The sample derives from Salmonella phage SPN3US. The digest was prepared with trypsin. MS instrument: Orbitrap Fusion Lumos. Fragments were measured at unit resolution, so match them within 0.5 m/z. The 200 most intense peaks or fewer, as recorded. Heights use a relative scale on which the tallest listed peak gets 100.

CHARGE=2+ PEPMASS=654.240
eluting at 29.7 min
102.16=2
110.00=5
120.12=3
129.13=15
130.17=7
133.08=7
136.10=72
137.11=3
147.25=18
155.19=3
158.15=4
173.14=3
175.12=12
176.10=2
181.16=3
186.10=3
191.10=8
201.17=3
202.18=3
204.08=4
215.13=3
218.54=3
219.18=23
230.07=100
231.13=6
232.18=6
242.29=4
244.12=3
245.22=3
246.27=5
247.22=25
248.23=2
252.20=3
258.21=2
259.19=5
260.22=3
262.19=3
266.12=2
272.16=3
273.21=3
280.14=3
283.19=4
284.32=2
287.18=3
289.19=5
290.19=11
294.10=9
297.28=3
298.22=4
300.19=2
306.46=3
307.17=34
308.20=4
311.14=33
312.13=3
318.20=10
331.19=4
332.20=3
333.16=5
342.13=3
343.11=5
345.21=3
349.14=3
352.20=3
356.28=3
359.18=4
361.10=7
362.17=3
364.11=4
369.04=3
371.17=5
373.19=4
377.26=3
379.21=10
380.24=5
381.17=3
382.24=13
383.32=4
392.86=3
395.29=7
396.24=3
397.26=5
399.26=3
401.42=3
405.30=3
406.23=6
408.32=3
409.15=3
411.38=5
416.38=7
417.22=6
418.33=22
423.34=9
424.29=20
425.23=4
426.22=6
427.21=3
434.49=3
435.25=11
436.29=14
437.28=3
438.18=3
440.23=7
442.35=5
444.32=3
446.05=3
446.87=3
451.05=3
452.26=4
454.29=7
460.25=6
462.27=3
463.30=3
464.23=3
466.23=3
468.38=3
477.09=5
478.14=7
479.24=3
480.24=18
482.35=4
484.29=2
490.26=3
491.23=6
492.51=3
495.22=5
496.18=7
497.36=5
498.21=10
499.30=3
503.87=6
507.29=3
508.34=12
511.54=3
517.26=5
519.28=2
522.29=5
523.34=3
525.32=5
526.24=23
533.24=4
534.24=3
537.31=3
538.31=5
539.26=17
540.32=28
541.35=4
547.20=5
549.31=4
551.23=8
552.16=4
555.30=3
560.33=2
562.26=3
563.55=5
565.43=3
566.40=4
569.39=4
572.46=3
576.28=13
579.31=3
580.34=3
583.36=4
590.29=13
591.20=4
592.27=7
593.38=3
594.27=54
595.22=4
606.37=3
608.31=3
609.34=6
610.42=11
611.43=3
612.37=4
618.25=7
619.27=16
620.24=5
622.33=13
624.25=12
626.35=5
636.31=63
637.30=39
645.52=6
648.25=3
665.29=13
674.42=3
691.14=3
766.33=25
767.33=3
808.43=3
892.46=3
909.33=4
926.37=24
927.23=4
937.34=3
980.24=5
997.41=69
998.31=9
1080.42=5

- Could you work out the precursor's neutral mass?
  That works out to 1306.465 Da: (m/z − 1.00728) × 2.

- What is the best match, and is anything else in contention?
  - YM(ox)AC(cam)TNDEC(cam)K - 99%

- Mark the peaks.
  y1 = 147.25, y2 = 307.17, y3 = 436.29, y4 = 551.23, y5 = 665.29, y6 = 766.33, y7 = 926.37, y8 = 997.41, b2 = 311.14, b3 = 382.24, y1-H2O = 129.13, y2-NH3 = 290.19, b2-NH3 = 294.10, a2 = 283.19, b3 isotope = 383.32, y3 isotope = 437.28, y4 isotope = 552.16, y6 isotope = 767.33, y7 isotope = 927.23, y8 isotope = 998.31

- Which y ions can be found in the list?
  y1, y2, y3, y4, y5, y6, y7 and y8.

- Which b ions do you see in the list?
  b2 and b3.